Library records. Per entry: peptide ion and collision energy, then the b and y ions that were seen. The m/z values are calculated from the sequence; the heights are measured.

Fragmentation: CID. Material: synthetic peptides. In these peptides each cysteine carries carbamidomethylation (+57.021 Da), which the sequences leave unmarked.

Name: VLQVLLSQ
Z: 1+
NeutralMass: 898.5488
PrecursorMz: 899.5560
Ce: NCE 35
ions:
  341.218: 5  # b3
  440.287: 5  # b4
  460.277: 5  # y4
  553.371: 37  # b5
  559.345: 5  # y5
  666.455: 100  # b6
  687.404: 6  # y6
  753.487: 61  # b7
  800.488: 3  # y7

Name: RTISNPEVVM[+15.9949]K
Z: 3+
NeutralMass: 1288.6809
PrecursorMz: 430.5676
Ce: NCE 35
ions:
  129.582: 3  # b2++
  147.113: 5  # y1
  186.124: 2  # b3++
  197.112: 1  # y3++
  229.640: 1  # b4++
  246.646: 3  # y4++
  258.156: 1  # b2
  286.661: 5  # b5++
  294.148: 4  # y2
  335.188: 11  # b6++
  359.694: 100  # y6++
  371.240: 14  # b3
  393.217: 21  # y3
  399.709: 48  # b7++
  416.715: 5  # y7++
  449.243: 19  # b8++
  458.272: 11  # b4
  460.231: 3  # y8++
  492.285: 51  # y4
  498.777: 7  # b9++
  516.773: 3  # y9++
  567.297: 2  # y10++
  572.315: 93  # b5
  621.328: 6  # y5
  718.380: 14  # y6
  798.410: 4  # b7

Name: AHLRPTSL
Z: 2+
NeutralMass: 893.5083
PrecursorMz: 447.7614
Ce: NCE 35
ions:
  132.102: 1  # y1
  209.103: 58  # b2
  219.134: 5  # y2
  322.187: 23  # b3
  338.698: 4  # b6++
  382.214: 35  # b7++
  412.243: 46  # y7++
  417.234: 17  # y4
  478.288: 18  # b4
  573.336: 29  # y5
  676.389: 5  # b6
  686.420: 100  # y6
  763.421: 6  # b7

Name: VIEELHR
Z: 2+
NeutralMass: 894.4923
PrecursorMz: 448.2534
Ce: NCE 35
ions:
  175.119: 7  # y1
  213.160: 18  # b2
  312.178: 10  # y2
  342.202: 11  # b3
  398.719: 24  # y6++
  425.262: 11  # y3
  471.245: 4  # b4
  554.305: 19  # y4
  584.329: 2  # b5
  683.347: 100  # y5
  721.388: 7  # b6
  796.431: 4  # y6

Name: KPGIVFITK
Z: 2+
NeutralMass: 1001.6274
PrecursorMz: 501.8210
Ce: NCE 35
ions:
  147.113: 2  # y1
  226.155: 10  # b2
  248.160: 8  # y2
  361.245: 3  # y3
  378.244: 2  # b7++
  389.247: 1  # y7++
  396.261: 4  # b4
  428.768: 5  # b8++
  437.773: 70  # y8++
  495.329: 3  # b5
  508.313: 3  # y4
  607.381: 15  # y5
  642.397: 5  # b6
  720.465: 5  # y6
  755.481: 20  # b7
  777.487: 34  # y7
  856.529: 22  # b8
  874.540: 100  # y8

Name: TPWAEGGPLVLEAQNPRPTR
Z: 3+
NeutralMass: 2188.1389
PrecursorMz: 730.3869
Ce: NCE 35
ions:
  385.187: 6  # b3
  456.224: 7  # b4
  470.260: 4  # y8++
  534.781: 2  # y9++
  585.267: 7  # b5
  591.323: 7  # y10++
  626.373: 1  # y5
  640.857: 2  # y11++
  642.288: 2  # b6
  697.399: 46  # y12++
  699.310: 3  # b7
  745.926: 22  # y13++
  774.436: 21  # y14++
  802.947: 84  # y15++
  867.468: 100  # y16++
  868.475: 23  # y7
  902.987: 97  # y17++
  909.446: 2  # b9
  939.512: 1  # y8
  957.497: 2  # b18++
  996.026: 71  # y18++
  1008.515: 2  # b10
  1044.553: 1  # y19++

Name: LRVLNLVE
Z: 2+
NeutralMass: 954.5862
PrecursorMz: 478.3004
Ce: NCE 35
ions:
  148.060: 21  # y1
  247.129: 13  # y2
  270.192: 4  # b2
  298.698: 1  # b5++
  355.240: 8  # b6++
  360.213: 4  # y3
  369.261: 10  # b3
  404.774: 100  # b7++
  421.758: 1  # y7++
  587.340: 1  # y5
  596.388: 8  # b5
  686.408: 3  # y6
  709.472: 32  # b6
  808.540: 93  # b7

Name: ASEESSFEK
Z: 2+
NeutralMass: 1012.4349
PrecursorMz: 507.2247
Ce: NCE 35
ions:
  147.113: 8  # y1
  159.076: 12  # b2
  255.632: 2  # y4++
  276.155: 12  # y2
  288.119: 10  # b3
  299.148: 5  # y5++
  363.669: 2  # y6++
  417.162: 27  # b4
  423.224: 22  # y3
  428.190: 67  # y7++
  471.706: 60  # y8++
  591.226: 5  # b6
  597.288: 65  # y5
  726.330: 80  # y6
  738.294: 12  # b7
  855.373: 100  # y7
  867.337: 20  # b8
  942.405: 8  # y8

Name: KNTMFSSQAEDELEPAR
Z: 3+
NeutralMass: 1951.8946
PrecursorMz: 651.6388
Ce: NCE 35
ions:
  236.629: 1  # y4++
  243.145: 6  # b2
  246.156: 4  # y2
  293.171: 3  # y5++
  311.655: 2  # b5++
  343.209: 82  # y3
  344.193: 15  # b3
  355.171: 3  # b6++
  357.693: 7  # y6++
  398.687: 2  # b7++
  415.206: 6  # y7++
  462.716: 5  # b8++
  472.251: 82  # y4
  475.233: 14  # b4
  479.727: 7  # y8++
  498.234: 15  # b9++
  515.246: 6  # y9++
  562.756: 24  # b10++
  579.275: 10  # y10++
  585.336: 59  # y5
  620.269: 35  # b11++
  622.302: 32  # b5
  666.307: 11  # y12++
  684.790: 45  # b12++
  709.334: 11  # b6
  714.378: 19  # y6
  739.842: 13  # y13++
  741.332: 67  # b13++
  796.366: 29  # b7
  805.362: 5  # y14++
  805.854: 100  # b14++
  829.405: 33  # y7
  854.380: 10  # b15++
  889.899: 11  # b16++
  912.907: 29  # y16++
  924.424: 8  # b8
  958.448: 13  # y8
  995.461: 8  # b9
  1029.485: 12  # y9
  1124.504: 4  # b10
  1239.531: 1  # b11